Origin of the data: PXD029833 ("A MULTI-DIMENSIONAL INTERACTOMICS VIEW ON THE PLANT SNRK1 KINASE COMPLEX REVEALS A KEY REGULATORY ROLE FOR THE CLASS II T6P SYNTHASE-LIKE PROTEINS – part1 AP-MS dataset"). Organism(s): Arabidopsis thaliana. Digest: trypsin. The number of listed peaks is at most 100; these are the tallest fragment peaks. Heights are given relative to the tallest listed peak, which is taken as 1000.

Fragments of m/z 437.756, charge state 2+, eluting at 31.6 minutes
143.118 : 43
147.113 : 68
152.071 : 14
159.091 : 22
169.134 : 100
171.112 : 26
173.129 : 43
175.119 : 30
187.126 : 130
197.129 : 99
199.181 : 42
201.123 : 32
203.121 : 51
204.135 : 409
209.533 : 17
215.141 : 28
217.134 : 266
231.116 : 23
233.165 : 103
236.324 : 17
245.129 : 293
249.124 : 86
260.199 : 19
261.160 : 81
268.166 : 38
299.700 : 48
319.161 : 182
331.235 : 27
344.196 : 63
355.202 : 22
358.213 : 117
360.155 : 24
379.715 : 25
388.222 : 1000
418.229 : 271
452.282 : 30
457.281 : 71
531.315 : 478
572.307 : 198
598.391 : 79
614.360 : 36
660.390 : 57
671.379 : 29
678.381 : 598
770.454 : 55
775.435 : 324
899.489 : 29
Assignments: 147.113 = y1 | 204.135 = y2 | 319.161 = y3 | 418.229 = y4 | 531.315 = y5 | 678.381 = y6 | 775.435 = y7 | 388.222 = y7^2 | 197.129 = b2 | 344.196 = b3 | 457.281 = b4 | 671.379 = b6 | 169.134 = a2 | 217.134 = internal PF-CO | 233.165 = internal FI-CO | 245.129 = internal PF | 261.160 = internal FI | 358.213 = internal PFI | 572.307 = internal PFIVD
Likeliest peptide: VPFIVDGK
Confidence: 99%
Chemical formula: C42H67N9O11 | Bond coverage: 7 of 7 | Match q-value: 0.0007 | Measured neutral mass: 873.497 Da | Peptide ends: one end was not made by the enzyme | Residues the ladder does not order: none